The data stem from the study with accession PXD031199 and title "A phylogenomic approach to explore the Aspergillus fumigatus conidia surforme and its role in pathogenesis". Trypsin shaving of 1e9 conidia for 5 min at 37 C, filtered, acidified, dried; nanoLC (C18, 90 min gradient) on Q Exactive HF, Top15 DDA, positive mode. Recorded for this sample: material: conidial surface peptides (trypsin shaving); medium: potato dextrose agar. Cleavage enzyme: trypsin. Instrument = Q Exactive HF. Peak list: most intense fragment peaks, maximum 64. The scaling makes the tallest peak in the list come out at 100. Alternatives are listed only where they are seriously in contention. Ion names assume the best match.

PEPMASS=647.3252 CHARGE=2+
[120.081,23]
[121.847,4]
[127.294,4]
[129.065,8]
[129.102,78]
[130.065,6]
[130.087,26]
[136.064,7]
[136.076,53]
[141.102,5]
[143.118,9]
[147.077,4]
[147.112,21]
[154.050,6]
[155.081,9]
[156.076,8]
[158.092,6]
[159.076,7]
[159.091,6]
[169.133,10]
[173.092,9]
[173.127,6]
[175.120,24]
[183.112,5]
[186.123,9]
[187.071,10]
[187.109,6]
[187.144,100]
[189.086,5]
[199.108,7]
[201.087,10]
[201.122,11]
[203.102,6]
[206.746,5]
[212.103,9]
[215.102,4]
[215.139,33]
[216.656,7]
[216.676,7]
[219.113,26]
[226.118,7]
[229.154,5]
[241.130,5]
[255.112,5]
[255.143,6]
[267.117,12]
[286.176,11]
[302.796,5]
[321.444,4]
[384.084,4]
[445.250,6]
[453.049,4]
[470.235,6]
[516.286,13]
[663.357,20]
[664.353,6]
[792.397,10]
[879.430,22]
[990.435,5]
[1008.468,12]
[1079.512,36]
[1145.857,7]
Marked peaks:
175.12 → y1 +R
445.25 → y4 +AQA
516.29 → y5 +A
663.36 → y6 +F
792.40 → y7 +E
879.43 → y8 +S
1008.47 → y9 +E
1079.51 → y10 +A
215.14 → b2 +TI
286.18 → b3 +A
158.09 → y1-NH3
187.14 → a2
120.08 → immonium F
Peptide candidates:
1) TIAESEFAAQAR (almost certain)
Formula: C55H88N16O20; Calculated monoisotopic mass: 1292.6361 Da; Mass error: -0.2 ppm; Explained intensity: 39%; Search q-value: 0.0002; Neutral mass: 1292.636 Da